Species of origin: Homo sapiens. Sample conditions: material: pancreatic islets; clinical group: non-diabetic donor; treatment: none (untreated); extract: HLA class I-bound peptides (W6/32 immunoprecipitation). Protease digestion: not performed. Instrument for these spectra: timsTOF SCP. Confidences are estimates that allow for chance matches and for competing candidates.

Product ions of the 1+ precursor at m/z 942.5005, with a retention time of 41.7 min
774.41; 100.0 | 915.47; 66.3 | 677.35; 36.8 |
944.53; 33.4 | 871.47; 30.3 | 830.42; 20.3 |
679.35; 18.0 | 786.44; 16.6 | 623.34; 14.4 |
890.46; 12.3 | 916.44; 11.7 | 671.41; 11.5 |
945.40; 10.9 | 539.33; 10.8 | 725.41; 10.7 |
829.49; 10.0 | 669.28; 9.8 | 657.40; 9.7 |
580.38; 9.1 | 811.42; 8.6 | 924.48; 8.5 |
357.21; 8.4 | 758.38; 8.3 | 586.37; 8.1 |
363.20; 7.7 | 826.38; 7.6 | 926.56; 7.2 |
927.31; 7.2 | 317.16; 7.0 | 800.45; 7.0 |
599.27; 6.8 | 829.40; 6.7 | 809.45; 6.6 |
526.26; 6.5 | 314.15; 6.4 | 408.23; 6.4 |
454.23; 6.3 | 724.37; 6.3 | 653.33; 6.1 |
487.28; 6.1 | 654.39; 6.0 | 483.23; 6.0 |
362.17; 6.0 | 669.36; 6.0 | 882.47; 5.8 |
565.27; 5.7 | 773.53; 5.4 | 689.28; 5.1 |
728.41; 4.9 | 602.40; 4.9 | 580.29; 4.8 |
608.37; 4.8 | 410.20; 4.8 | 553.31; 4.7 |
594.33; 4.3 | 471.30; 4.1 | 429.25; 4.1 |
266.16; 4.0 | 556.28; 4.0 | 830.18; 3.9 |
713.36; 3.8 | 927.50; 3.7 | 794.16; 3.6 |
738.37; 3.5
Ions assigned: y4 = 483.23, y5 = 580.29, y6 = 677.35, y7 = 774.41, y8 = 871.47, b3 = 266.16, b4 = 363.20, b6 = 623.34, b7 = 724.37, b8 = 811.42, p-H2O = 924.48, int(PYT) = 362.17, int(PPPYT) = 556.28, int(PPPPYT) = 653.33
Peptide call: APPPPYTSL (confidence 99%)
PTMs: none
Formula: C45H67N9O13
Calculated monoisotopic mass: 941.4858 Da
Precursor error: +7.8 ppm
Matched intensity: 34%
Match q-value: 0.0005
Organism: Homo sapiens